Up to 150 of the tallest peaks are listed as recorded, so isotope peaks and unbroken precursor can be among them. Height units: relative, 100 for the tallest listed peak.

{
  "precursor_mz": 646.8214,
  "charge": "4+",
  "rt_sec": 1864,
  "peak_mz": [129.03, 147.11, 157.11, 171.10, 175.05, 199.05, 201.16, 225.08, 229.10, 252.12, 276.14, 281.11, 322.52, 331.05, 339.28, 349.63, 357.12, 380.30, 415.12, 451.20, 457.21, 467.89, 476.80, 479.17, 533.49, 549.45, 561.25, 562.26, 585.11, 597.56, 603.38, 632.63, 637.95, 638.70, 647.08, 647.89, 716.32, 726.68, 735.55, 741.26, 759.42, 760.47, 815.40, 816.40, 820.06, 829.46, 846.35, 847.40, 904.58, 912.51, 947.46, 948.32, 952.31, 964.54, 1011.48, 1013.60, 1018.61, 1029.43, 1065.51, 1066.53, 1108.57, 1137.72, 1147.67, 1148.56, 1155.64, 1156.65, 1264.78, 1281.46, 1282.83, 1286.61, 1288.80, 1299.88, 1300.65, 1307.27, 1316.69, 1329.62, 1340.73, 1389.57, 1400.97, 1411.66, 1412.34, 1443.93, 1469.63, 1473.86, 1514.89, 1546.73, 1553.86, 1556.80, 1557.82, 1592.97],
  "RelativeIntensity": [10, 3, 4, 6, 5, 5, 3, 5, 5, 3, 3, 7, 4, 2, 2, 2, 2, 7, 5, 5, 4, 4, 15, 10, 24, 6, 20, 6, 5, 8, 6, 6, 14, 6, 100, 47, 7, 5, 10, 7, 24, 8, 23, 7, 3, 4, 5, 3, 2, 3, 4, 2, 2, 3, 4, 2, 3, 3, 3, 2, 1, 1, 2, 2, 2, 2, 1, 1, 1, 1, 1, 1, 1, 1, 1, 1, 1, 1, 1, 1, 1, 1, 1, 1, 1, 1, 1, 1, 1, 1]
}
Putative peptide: HSATSTMLTVKQPSPATSPTPSSDR
Reliability: 99%
Elemental formula: C107H178N32O40S; Theoretical neutral mass: 2583.2599 Da; Intensity explained: 30%; Backbone bonds with an ion: 14 of 24; Protein's organism: Mus musculus; Observed mass: 2583.256 Da
Identified fragments: y1-H2O 157.11, y1 175.05, b4++ 199.05, b2 225.08, y5++ 281.11, y7++ 380.30, b8++ 415.12, y5 561.25, y5 isotope 562.26, b6 585.11, b7 716.32, b14++ 735.55, y7-H2O 741.26, y7 759.42, y7 isotope 760.47, b8 829.46, y8 846.35, y8 isotope 847.40, b18-H2O++ 904.58, b9-H2O 912.51, y9 947.46, y9 isotope 948.32, b10-H2O 1011.48, y10 1018.61, b10 1029.43, y13 1299.88

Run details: Derived from Mus musculus. Experimental condition: strain: Swiss; material: brain synaptic membrane fraction; time: postnatal day 15. Digestion protease: trypsin. Fragmentation: HCD; instrument: Orbitrap Fusion. The fragment scans are low resolution (about ±0.5 m/z).